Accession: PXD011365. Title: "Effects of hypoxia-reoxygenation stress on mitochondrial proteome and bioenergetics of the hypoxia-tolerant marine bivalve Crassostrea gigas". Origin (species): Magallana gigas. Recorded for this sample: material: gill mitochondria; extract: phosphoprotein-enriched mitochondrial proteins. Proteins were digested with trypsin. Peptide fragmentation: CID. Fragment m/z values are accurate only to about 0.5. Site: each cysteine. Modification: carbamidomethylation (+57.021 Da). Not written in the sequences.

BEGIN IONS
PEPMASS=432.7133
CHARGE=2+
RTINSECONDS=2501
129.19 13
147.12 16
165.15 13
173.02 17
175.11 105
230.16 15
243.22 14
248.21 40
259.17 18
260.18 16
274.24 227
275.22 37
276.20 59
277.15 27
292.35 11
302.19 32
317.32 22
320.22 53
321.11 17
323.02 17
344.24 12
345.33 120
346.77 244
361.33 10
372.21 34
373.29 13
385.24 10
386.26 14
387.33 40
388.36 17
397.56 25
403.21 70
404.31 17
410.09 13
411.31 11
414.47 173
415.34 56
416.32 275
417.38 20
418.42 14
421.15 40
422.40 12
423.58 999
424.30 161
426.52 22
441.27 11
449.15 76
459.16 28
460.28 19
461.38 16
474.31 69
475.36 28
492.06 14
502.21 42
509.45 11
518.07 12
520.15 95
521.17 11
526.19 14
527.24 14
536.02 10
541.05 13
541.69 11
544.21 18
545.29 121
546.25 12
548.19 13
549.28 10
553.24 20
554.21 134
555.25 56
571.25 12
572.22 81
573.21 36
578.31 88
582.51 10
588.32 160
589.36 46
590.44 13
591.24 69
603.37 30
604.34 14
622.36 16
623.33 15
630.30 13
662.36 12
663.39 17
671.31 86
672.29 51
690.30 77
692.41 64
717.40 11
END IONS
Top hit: GDFEAAVR
Confidence: 99%
Alternative assignments: none
Mods: none
Mass error: -1.9 ppm
Intensity explained: 54%
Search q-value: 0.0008
Residues the ladder does not order: G1-D2
Marked peaks: 423.58 [precursor-H2O++]; 416.32 [y4]; 346.77 [y6++]; 274.24 [y2]; 545.29 [y5]; 345.33 [y3]; 175.11 [y1]; 520.15 [b5]; 690.30 [b7]; 449.15 [b4]; 591.24 [b6]; 692.41 [y6]; 320.22 [b3]; 502.21 [b5-H2O]; 421.15 [a4]; 302.19 [b3-H2O]; 417.38 [y4 13C]; 546.25 [y5 13C]; 521.17 [b5 13C]